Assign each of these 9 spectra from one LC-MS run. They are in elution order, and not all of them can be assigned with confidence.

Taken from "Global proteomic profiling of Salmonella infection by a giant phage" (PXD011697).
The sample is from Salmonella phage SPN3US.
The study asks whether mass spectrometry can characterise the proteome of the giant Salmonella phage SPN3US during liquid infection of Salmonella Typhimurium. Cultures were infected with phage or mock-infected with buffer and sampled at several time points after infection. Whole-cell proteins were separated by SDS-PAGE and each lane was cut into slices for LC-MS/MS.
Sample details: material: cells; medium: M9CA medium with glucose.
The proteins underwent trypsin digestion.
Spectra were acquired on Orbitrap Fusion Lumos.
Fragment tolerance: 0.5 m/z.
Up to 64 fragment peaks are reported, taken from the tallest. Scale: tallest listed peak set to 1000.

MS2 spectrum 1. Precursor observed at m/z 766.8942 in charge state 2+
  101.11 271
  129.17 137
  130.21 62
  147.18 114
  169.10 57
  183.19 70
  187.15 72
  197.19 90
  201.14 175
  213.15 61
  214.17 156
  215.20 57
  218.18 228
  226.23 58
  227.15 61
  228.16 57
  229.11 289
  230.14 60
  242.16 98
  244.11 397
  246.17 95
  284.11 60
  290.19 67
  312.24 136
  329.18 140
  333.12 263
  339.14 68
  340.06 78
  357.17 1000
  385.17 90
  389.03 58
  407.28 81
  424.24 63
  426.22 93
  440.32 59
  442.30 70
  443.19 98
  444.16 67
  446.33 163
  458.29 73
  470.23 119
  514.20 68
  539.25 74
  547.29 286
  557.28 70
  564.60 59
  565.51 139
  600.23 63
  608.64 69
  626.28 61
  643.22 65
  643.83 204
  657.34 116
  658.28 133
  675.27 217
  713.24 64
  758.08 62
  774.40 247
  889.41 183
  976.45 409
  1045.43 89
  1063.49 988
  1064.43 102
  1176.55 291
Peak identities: 147.18 = y1 | 218.18 = y2 | 333.12 = y3 | 446.33 = y4 | 547.29 = y5 | 675.27 = y6 | 774.40 = y7 | 889.41 = y8 | 976.45 = y9 | 1063.49 = y10 | 1176.55 = y11 | 229.11 = b2 | 357.17 = b3 | 470.23 = b4 | 557.28 = b5 | 657.34 = y6-18 | 658.28 = y6-17 | 1045.43 = y10-18 | 643.83 = y12-18^2 | 339.14 = b3-18 | 340.06 = b3-17 | 539.25 = b5-18 | 626.28 = b6-18 | 329.18 = a3 | 442.30 = a4 | 201.14 = a2 or y2-17 | 758.08 = p-18^2 | 1064.43 = y10+i
Sequence: IDQLSSDVQTLS(fo)AK, 0.80; or other, 0.20

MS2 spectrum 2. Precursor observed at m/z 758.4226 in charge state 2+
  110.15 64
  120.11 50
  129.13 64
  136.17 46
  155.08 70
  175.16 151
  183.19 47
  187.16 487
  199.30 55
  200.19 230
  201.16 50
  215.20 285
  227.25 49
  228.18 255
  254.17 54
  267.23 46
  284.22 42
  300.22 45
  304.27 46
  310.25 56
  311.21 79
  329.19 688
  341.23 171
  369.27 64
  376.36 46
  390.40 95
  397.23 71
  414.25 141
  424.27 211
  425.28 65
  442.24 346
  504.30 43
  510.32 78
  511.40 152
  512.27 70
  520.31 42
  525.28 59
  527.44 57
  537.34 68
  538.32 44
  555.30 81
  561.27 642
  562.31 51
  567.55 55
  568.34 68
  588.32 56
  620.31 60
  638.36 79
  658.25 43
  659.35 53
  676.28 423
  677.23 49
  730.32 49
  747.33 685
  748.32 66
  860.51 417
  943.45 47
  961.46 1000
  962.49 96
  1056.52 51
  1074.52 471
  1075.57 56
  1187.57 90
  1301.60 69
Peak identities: 175.16 = y1 | 304.27 = y2 | 504.30 = y4 | 561.27 = y5 | 676.28 = y6 | 747.33 = y7 | 860.51 = y8 | 961.46 = y9 | 1074.52 = y10 | 1187.57 = y11 | 1301.60 = y12 | 215.20 = b2 | 329.19 = b3 | 442.24 = b4 | 555.30 = b5 | 658.25 = y6-18 | 659.35 = y6-17 | 730.32 = y7-17 | 943.45 = y9-18 | 1056.52 = y10-18 | 311.21 = b3-18 | 424.27 = b4-18 | 537.34 = b5-18 | 638.36 = b6-18 | 187.16 = a2 | 414.25 = a4 | 527.44 = a5 | 562.31 = y5+i | 677.23 = y6+i | 748.32 = y7+i | 962.49 = y9+i | 1075.57 = y10+i
Sequence: TINLLTLAN(deam)GSIER, 0.98
Calculated monoisotopic mass: 1514.8304 Da
Source protein: Uncharacterized protein (SPN3US_0055, G5DEE8)
Order not fixed by the main ion series: T1-I2, S11-I12

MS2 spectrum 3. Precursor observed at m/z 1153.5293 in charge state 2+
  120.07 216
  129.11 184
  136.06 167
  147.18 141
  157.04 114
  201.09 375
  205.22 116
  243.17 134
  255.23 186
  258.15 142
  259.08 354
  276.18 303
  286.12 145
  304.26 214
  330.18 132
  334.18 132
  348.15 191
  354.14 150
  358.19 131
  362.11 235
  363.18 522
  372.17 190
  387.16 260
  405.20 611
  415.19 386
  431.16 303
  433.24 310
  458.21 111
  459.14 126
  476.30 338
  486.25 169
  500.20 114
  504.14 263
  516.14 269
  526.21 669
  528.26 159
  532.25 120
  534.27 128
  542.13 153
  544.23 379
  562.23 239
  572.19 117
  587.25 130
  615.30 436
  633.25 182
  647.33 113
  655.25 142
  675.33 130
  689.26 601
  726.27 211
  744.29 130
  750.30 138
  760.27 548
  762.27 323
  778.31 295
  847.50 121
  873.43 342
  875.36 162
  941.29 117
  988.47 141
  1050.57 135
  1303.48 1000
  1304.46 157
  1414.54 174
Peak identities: 147.18 = y1 | 276.18 = y2 | 363.18 = y3 | 526.21 = y4 | 689.26 = y5 | 760.27 = y6 | 873.43 = y7 | 988.47 = y8 | 1303.48 = y10 | 201.09 = b2 | 348.15 = b3 | 405.20 = b4 | 504.14 = b5 | 633.25 = b6 | 762.27 = b7 | 875.36 = b8 | 129.11 = y1-18 | 258.15 = y2-18 | 259.08 = y2-17 | 1414.54 = y11-17 | 330.18 = b3-18 | 387.16 = b4-18 | 486.25 = b5-18 | 615.30 = b6-18 | 744.29 = b7-18 | 120.07 = imm F | 136.06 = imm Y | 1304.46 = y10+i
Sequence: AEFGVEELQPW(diox)DIAYYSEK, 0.85; or other, 0.15
Calculated monoisotopic mass: 2305.0427 Da
Order not fixed by the main ion series: A1-E2, P10-W11

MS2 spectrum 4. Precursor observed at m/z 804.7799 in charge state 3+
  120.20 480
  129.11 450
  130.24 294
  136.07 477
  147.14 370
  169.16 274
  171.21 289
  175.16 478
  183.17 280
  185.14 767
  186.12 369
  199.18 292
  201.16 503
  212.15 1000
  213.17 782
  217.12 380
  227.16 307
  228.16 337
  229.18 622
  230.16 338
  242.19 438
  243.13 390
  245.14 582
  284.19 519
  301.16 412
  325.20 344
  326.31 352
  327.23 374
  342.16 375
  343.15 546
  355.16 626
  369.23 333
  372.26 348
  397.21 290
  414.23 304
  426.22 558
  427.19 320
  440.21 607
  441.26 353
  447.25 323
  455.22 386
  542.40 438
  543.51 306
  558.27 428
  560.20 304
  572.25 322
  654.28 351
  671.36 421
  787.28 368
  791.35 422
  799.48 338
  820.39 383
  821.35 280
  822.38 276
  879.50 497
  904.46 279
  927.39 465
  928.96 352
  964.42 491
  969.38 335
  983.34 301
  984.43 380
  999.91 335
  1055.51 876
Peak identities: 147.14 = y1 | 654.28 = y5 | 791.35 = y6 | 904.46 = y7 | 787.28 = y12^2 | 928.96 = y15^2 | 964.42 = y16^2 | 999.91 = y17^2 | 229.18 = b2 | 343.15 = b3 | 414.23 = b4 | 129.11 = y1-18 | 242.19 = y2-18 | 397.21 = b4-17 | 201.16 = a2
Sequence: IDNAAAVIALQWLQLHHQELK selected as M+1, 0.90
Calculated monoisotopic mass: 2410.3121 Da
Order not fixed by the main ion series: I1-D2, V7-A9, L10-Q14, H17-L20

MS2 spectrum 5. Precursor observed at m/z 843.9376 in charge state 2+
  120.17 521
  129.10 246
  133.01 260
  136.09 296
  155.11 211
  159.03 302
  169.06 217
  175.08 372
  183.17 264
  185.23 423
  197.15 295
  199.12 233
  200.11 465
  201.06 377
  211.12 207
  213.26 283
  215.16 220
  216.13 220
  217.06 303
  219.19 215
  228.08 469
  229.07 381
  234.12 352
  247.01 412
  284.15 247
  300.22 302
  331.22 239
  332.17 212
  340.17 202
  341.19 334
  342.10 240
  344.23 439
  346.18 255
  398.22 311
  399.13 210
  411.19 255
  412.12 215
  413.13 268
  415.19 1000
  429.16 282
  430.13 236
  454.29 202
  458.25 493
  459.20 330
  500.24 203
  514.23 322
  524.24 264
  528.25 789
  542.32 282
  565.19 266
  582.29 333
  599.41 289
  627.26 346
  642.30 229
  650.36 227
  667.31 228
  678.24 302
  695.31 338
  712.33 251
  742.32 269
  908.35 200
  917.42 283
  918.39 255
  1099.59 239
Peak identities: 175.08 = y1 | 331.22 = y2 | 514.23 = b5 | 627.26 = b6 | 411.19 = y3-17 | 599.41 = a6 | 120.17 = imm F | 136.09 = imm Y
Sequence: AC(cam)GKPINYHFAPRR, 0.20; or DMVLETLNAAGIPWR selected as M+1, 0.15; or other, 0.65
The evidence is split between these peptides.

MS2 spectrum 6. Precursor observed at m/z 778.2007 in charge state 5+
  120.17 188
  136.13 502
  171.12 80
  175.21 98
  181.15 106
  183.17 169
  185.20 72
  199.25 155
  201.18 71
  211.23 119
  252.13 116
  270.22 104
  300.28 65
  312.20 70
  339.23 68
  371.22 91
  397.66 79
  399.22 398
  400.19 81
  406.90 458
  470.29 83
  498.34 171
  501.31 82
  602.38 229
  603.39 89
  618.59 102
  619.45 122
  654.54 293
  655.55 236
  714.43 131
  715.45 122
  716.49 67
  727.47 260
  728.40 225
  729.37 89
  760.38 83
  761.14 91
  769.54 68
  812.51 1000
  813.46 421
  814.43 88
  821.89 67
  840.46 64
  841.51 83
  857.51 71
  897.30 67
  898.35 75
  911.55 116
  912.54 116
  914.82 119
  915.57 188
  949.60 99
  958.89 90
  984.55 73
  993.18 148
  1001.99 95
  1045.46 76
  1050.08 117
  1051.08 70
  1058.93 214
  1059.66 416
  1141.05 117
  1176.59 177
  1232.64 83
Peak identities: 175.21 = y1 | 501.31 = y4 | 602.38 = y5 | 812.51 = y7 | 406.90 = y7^2 | 911.55 = y8 | 1045.46 = b9 | 821.89 = b14^2 | 857.51 = b15^2 | 958.89 = b17^2 | 1001.99 = b18^2 | 1058.93 = b19^2 | 1232.64 = b22^2 | 201.18 = b2-18 | 1050.08 = b19-18^2 | 760.38 = a7 | 949.60 = b17-18^2 or b26^3 | 120.17 = imm F | 136.13 = imm Y | 603.39 = y5+i | 813.46 = y7+i
Sequence: FAGDLFHTRPLEEEADSSNYALIPTAEVPLTNLVR selected as M+1, 0.95
Calculated monoisotopic mass: 3884.9585 Da
Order not fixed by the main ion series: F1-R9, P10-E14, D16-S17, Y20-L22, I23-E27, P29-L30, N32-V34

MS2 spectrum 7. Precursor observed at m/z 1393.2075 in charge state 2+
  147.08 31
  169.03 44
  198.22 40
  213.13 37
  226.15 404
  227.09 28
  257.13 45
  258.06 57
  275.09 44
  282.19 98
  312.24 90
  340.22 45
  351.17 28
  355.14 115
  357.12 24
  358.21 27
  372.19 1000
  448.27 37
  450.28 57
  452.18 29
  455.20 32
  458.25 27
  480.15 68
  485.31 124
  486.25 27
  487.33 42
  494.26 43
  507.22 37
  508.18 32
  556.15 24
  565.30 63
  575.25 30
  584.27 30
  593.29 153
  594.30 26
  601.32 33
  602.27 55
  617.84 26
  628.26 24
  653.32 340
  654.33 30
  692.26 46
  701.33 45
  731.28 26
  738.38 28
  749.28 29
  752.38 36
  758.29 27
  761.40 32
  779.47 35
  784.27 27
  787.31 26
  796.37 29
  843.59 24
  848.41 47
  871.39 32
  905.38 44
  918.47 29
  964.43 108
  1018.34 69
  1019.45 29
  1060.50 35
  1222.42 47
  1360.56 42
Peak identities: 147.08 = y1 | 275.09 = y2 | 372.19 = y3 | 485.31 = y4 | 556.15 = y5 | 653.32 = y6 | 752.38 = y7 | 964.43 = y9 | 358.21 = b3 | 487.33 = b4 | 602.27 = b5 | 749.28 = b6 | 848.41 = b7 | 905.38 = b8 | 1018.34 = b9 | 1222.42 = b11 | 257.13 = y2-18 | 258.06 = y2-17 | 355.14 = y3-17 | 340.22 = b3-18 | 584.27 = b5-18 | 731.28 = b6-18 | 486.25 = y4+i | 654.33 = y6+i | 1019.45 = b9+i
Sequence: M(ox)PLEDFVGLFGMPALSVPDVPALPQQ selected as M+1, 0.99
Calculated monoisotopic mass: 2783.3914 Da
Order not fixed by the main ion series: M1-L3, F10-G11, M12-V17, P18-D19

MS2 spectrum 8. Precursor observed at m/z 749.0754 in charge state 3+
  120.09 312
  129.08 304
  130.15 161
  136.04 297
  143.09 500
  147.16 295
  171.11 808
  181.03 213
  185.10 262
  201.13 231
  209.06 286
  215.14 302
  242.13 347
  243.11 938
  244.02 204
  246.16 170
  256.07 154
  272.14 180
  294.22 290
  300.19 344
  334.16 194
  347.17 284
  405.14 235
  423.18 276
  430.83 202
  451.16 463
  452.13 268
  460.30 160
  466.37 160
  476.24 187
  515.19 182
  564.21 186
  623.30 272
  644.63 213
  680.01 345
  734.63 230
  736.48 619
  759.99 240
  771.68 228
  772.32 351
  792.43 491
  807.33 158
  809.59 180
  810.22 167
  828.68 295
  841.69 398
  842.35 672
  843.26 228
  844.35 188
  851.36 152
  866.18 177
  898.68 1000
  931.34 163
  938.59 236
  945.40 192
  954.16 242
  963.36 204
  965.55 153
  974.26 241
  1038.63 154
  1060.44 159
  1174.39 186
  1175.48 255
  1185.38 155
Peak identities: no ion series assigned
Sequence: not identified

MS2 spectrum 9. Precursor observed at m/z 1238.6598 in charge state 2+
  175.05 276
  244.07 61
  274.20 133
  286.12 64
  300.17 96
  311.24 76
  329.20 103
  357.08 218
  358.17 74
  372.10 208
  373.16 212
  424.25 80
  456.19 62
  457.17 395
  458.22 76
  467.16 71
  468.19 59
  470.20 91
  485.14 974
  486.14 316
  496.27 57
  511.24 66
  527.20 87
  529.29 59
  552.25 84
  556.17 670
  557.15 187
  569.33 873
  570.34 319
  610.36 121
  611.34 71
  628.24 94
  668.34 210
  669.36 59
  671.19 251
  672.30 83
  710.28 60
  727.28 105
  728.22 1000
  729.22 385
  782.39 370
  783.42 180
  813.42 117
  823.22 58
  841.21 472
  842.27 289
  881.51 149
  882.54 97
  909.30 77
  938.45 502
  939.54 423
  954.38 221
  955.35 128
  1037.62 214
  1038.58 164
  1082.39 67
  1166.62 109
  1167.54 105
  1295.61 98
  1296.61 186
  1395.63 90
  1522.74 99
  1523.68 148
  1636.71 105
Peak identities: 175.05 = y1 | 274.20 = y2 | 373.16 = y3 | 569.33 = y5 | 668.34 = y6 | 782.39 = y7 | 881.51 = y8 | 938.45 = y9 | 1037.62 = y10 | 1166.62 = y11 | 1295.61 = y12 | 1522.74 = y15 | 372.10 = b3 | 485.14 = b4 | 556.17 = b5 | 671.19 = b6 | 728.22 = b7 | 841.21 = b8 | 954.38 = b9 | 1082.39 = b11 | 552.25 = y5-17 | 467.16 = b4-18 | 710.28 = b7-18 | 823.22 = b8-18 | 457.17 = a4 | 486.14 = b4+i | 557.15 = b5+i | 570.34 = y5+i | 669.36 = y6+i | 672.30 = b6+i | 729.22 = b7+i | 783.42 = y7+i | 842.27 = b8+i | 882.54 = y8+i | 955.35 = b9+i | 1038.58 = y10+i
Sequence: C(pyrocam)DLIADGIIGAVEEVGVNVPVVVR, 0.70; or other, 0.30